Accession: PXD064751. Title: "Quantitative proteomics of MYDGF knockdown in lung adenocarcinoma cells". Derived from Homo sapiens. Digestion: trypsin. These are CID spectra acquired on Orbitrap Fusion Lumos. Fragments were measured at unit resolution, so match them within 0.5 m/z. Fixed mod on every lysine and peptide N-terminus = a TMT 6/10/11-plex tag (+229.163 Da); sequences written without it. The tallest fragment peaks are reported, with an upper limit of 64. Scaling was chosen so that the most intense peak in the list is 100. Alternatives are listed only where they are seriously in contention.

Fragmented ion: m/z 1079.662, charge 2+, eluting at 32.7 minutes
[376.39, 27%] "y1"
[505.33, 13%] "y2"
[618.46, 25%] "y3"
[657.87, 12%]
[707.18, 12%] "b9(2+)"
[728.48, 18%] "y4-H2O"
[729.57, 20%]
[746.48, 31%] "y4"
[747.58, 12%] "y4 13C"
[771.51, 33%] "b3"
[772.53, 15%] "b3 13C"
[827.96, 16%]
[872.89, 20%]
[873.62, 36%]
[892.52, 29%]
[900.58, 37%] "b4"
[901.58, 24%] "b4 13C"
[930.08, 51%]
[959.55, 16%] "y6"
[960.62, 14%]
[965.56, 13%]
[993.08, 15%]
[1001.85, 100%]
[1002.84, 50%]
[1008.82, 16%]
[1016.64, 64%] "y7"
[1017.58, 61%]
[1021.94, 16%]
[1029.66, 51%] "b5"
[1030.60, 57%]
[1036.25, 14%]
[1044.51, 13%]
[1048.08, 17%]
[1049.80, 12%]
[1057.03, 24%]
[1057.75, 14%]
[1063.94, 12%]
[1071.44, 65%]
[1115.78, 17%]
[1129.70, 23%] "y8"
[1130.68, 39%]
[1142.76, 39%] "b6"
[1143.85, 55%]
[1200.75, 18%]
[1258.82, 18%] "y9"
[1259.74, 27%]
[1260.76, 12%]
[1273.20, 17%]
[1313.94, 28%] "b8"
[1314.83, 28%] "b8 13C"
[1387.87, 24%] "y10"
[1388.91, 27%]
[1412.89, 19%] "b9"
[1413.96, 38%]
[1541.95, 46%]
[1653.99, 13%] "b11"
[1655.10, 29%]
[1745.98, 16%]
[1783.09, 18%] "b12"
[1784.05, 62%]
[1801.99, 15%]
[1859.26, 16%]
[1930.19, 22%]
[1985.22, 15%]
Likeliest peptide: ALKEEIGNVQLEK - confident
Calculated monoisotopic mass: 2157.2978 Da
Explained intensity: 33%
Backbone bonds with an ion: 10 of 12
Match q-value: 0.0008
Protein match: Kinectin (KTN1, Q86UP2)
Observed mass: 2157.309 Da
Order not shown by the fragments: A1-K3